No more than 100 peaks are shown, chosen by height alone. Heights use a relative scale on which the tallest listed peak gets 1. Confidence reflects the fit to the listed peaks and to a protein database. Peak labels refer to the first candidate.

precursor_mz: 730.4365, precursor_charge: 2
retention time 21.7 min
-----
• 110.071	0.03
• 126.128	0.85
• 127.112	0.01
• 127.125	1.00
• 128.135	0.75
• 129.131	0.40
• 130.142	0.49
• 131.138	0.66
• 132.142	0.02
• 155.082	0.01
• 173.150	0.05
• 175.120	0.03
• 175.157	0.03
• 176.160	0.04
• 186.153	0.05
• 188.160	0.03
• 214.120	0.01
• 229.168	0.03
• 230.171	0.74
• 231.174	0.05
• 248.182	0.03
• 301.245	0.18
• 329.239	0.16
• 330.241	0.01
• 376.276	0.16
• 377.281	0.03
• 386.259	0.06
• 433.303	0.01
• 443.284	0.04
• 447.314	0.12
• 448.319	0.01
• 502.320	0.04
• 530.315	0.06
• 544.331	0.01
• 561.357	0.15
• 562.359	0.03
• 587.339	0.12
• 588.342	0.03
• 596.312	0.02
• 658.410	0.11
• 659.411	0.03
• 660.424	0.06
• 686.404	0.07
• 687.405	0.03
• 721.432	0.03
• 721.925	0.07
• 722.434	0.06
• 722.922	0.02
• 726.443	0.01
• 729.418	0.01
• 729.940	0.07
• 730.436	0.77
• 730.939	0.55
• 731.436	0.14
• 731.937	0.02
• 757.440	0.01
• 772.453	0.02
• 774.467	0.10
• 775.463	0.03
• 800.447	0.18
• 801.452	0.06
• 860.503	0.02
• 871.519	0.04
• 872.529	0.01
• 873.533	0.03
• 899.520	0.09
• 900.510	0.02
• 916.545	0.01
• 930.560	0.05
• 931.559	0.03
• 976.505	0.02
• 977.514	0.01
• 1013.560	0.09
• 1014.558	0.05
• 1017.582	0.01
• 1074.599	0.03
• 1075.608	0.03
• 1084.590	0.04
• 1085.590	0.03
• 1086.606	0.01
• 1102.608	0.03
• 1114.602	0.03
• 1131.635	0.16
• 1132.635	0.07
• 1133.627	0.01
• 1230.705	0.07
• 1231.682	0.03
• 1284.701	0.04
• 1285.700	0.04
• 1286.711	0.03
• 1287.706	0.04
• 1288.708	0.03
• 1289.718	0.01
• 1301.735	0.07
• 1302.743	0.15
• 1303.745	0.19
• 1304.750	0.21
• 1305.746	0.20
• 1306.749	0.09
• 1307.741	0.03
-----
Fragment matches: 376.276 y1 +K[TMT6plex], 447.314 y2 +A, 561.357 y3 +N, 660.424 y4 +V, 774.467 y5 +N, 873.533 y6 +V, 930.560 y7 +G, 1017.582 y8 +S, 1131.635 y10 +GG, 329.239 b1 +[TMT6plex]-V, 386.259 b2 +G, 443.284 b3 +G, 530.315 b4 +S, 587.339 b5 +G, 686.404 b6 +V, 800.447 b7 +N, 899.520 b8 +V, 1013.560 b9 +N, 1084.590 b10 +A, 544.331 y3-NH3, 757.440 y5-NH3, 1114.602 y10-NH3, 301.245 a1, 502.320 a4, 658.410 a6, 772.453 a7, 871.519 a8, 721.432 precursor-H2O^2, 721.925 precursor-NH3^2, 730.436 precursor^2, 214.120 VN internal, 230.171 tag ion, 126.128 reporter, 127.125 reporter, 128.135 reporter, 129.131 reporter, 130.142 reporter, 131.138 reporter, 132.142 reporter+i, 231.174 tag ion+i, 330.241 b1+i, 377.281 y1+i, 448.319 y2+i, 562.359 y3+i, 588.342 b5+i, 659.411 a6+i, 687.405 b6+i, 730.939 precursor^2+i, 731.436 precursor^2+2i, 731.937 precursor^2+3i, 775.463 y5+i, 801.452 b7+i, 872.529 a8+i, 931.559 y7+i, 1014.558 b9+i, 1085.590 b10+i, 1132.635 y10+i
Leading candidate: [TMT6plex]-VGGSGVNVNAK[TMT6plex]
Posterior probability: 99%
Modified residues: a TMT 6/10/11-plex tag on the N-terminus and a TMT 6/10/11-plex tag on K11
Formula: C57[13C]8H112N16[15N]2O19
Calculated monoisotopic mass: 1458.8560 Da
Precursor mass error: +1.7 ppm
Explained intensity: 83%
Cleavages seen: 10 of 10
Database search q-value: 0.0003
Species: Homo sapiens

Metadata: Sample from Homo sapiens. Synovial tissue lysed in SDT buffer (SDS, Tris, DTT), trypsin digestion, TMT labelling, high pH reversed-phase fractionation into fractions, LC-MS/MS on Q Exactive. Sample conditions: run type: fraction series; material: synovial tissue; mixed groups: rheumatoid arthritis pools and osteoarthritis pools; extract: high pH reversed-phase peptide fraction. Digested with trypsin. Mass spectrometer: Q Exactive. Fragmentation method: HCD.